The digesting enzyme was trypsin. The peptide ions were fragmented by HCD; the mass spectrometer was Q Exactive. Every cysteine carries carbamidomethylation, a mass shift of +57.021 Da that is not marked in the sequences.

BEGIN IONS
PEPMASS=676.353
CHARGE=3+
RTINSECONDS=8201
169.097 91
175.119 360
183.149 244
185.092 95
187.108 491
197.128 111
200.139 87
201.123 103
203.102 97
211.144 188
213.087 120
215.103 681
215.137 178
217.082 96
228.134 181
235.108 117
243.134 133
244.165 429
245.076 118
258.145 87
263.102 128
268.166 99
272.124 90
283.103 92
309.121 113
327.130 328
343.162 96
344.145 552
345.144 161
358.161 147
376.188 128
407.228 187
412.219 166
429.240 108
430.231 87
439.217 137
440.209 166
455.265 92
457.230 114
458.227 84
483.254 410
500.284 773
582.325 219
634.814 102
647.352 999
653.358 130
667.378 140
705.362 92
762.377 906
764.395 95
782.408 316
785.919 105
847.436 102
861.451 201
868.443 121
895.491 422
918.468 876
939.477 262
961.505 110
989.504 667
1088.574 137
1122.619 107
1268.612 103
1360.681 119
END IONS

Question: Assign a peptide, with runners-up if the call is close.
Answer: VDELPLGSGAVAGVDFPLDR (confidence 99%)

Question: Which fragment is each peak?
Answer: y1 at 175.119, y4 at 500.284, y5 at 647.352, y6 at 762.377, y7 at 861.451, y8 at 918.468, y9 at 989.504, y10 at 1088.574, y14 at 1360.681, y16++ at 785.919, b2 at 215.103, b3 at 344.145, b4 at 457.230, b9 at 868.443, b10 at 939.477, y4-NH3 at 483.254, b4-H2O at 439.217, a2 at 187.108, internal LP-CO at 183.149, internal LP at 211.144, internal EL-CO at 215.137, internal DE-CO at 217.082, internal GAV at 228.134, internal DF-CO at 235.108, internal EL at 243.134, internal DE at 245.076, internal LGS at 258.145, internal DF at 263.102, internal PLG at 268.166, internal GVD at 272.124, internal AGVD at 343.162, internal DEL at 358.161, internal PLGSG at 412.219

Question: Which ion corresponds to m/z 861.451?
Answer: The annotation at m/z 861.451 is y7, which stands for the last 7 residues (VDFPLDR), charge 1+.